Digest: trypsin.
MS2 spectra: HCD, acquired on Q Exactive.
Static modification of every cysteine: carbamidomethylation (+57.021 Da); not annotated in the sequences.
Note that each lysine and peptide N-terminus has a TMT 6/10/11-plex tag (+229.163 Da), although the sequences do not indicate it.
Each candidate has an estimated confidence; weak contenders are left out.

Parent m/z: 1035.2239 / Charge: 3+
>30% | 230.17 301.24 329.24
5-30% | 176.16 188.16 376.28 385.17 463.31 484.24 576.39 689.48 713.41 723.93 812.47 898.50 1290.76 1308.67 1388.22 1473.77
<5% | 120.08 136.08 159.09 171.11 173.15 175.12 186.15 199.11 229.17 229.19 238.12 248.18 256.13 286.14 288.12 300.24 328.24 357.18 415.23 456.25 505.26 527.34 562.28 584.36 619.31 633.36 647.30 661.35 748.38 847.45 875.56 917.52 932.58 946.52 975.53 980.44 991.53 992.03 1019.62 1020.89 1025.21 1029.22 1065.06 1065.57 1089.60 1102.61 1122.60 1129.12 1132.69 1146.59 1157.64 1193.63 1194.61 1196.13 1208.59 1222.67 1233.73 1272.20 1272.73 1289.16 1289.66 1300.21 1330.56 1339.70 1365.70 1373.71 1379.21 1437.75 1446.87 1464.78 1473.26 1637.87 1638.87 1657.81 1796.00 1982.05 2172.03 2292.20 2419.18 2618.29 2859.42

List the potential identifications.
VPTGEVYFADSFDRGTLSGWILSK
Conf.: very strong, 99%

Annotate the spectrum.
ion	m/z
imm. F	120.08
imm. Y	136.08
imm. W	159.09
int. PT-CO	171.11
int. PT	199.11
tag ion	230.17
int. PTG-H2O	238.12
int. PTG	256.13
int. GEV	286.14
int. TGE	288.12
a1	301.24
b1	329.24
y1	376.28
int. PTGE	385.17
y2	463.31
int. PTGEV	484.24
b3	527.34
y3	576.39
b4	584.36
int. PTGEVY	647.30
y4	689.48
b5	713.41
y11++	723.93
b6	812.47
y5	875.56
y14++	898.50
y6	932.58
b7	975.53
y16++	991.53
y16++ M+1	992.03
y7	1019.62
precursor-H2O+++	1029.22
y17++	1065.06
y17++ M+1	1065.57
b8	1122.60
y8	1132.69
y18++	1146.59
b9	1193.63
y19++	1196.13
y9	1233.73
y21++	1289.16
y21++ M+1	1289.66
y10	1290.76
b10	1308.67
y22++	1339.70
y23-H2O++	1379.21
y23++	1388.22
y11	1446.87
b13	1657.81
y14	1796.00
y16	1982.05
y18	2292.20

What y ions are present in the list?
y1, y2, y3, y4, y5, y6, y7, y8, y9, y10, y11, y14, y16, y17, y18, y19, y21, y22 and y23.

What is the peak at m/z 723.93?
The ion at m/z 723.93 is y11++, corresponding to the last 11 residues (RGTLSGWILSK), charge 2+.

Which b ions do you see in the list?
b1, b3, b4, b5, b6, b7, b8, b9, b10 and b13.